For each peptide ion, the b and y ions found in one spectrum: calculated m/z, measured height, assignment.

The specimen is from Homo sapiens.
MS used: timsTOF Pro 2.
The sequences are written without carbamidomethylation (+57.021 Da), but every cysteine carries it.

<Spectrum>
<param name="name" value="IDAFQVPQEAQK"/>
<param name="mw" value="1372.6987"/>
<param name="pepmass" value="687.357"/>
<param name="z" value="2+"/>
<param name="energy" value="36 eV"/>
<mass>300.155 447.224 674.351 700.362 799.431 927.489</mass>
<abundance>79 100 67 63 71 52</abundance>
<ion>"b3+" "b4+" "b6+" "y6+" "y7+" "y8+"</ion>
</Spectrum>

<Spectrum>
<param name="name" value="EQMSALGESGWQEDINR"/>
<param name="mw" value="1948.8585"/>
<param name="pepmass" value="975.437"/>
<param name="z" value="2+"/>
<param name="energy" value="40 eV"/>
<mass>258.108 389.149 402.246 476.181 517.273 547.218 646.315 660.302 717.324 774.374 846.366 933.398 960.453 1017.475 1104.507 1290.571 1304.558 1403.655 1433.600 1474.692 1561.724</mass>
<abundance>18 100 38 85 50 34 55 62 55 30 57 72 63 49 45 76 58 34 46 51 67</abundance>
<ion>"b2+" "b3+" "y3+" "b4+" "y4+" "b5+" "y5+" "b6+" "b7+" "y6+" "b8+" "b9+" "y7+" "y8+" "y9+" "y11+" "b12+" "y12+" "b13+" "y13+" "y14+"</ion>
</Spectrum>

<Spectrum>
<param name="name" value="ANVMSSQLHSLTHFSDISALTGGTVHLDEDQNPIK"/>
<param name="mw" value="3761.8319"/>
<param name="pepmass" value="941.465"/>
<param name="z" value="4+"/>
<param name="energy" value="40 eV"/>
<mass>357.250 416.196 471.293 590.260 604.799 654.333 703.846 777.380 812.402 831.403 868.944 934.952 947.979 1004.521 1055.494 1062.034 1071.532 1105.550 1179.085 1208.591 1307.659</mass>
<abundance>90 40 56 43 74 83 76 68 45 9 100 81 52 39 46 26 47 51 37 54 29</abundance>
<ion>"y3+" "b4+" "y4+" "b6+" "y10++" "y11++" "b13++" "b14++" "y15++" "b8+" "y16++" "b17++" "y18++" "y19++" "b10+" "y20++" "y9+" "y21++" "y22++" "y10+" "y11+"</ion>
</Spectrum>

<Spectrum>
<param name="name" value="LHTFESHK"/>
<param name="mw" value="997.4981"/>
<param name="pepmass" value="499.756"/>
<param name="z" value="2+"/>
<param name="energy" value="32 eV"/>
<mass>251.150 499.266 500.246 647.315 748.362</mass>
<abundance>94 100 52 54 75</abundance>
<ion>"b2+" "b4+" "y4+" "y5+" "y6+"</ion>
</Spectrum>

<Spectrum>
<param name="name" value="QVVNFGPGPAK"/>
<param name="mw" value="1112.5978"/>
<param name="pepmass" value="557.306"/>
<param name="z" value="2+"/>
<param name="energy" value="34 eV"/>
<mass>228.134 315.203 327.203 372.224 469.277 526.298 645.336 673.367 742.388 787.410 799.410 886.478 896.462 967.500 985.547</mass>
<abundance>31 87 37 49 87 100 40 88 46 33 29 96 22 9 19</abundance>
<ion>"b2+" "y3+" "b3+" "y4+" "y5+" "y6+" "b6+" "y7+" "b7+" "y8+" "b8+" "y9+" "b9+" "b10+" "y10+"</ion>
</Spectrum>

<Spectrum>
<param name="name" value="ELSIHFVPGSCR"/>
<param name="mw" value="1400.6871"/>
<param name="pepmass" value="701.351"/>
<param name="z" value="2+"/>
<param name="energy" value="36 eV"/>
<mass>443.250 576.256 580.309 675.324 727.377 822.393 826.446 923.499 959.452 1072.536</mass>
<abundance>61 68 72 100 70 30 84 59 76 34</abundance>
<ion>"b4+" "y5+" "b5+" "y6+" "b6+" "y7+" "b7+" "b8+" "y8+" "y9+"</ion>
</Spectrum>

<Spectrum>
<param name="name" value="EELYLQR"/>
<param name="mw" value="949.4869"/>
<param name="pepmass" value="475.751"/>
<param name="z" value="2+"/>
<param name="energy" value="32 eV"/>
<mass>259.092 303.178 372.177 416.262 579.325 692.409 821.452</mass>
<abundance>53 39 54 73 57 100 47</abundance>
<ion>"b2+" "y2+" "b3+" "y3+" "y4+" "y5+" "y6+"</ion>
</Spectrum>

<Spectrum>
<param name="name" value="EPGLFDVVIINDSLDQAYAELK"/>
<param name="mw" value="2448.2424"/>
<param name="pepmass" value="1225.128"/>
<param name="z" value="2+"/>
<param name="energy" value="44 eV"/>
<mass>389.239 460.277 937.463 1137.579 1366.649 1627.821</mass>
<abundance>28 100 37 25 22 21</abundance>
<ion>"y3+" "y4+" "y8+" "y10+" "y12+" "b15+"</ion>
</Spectrum>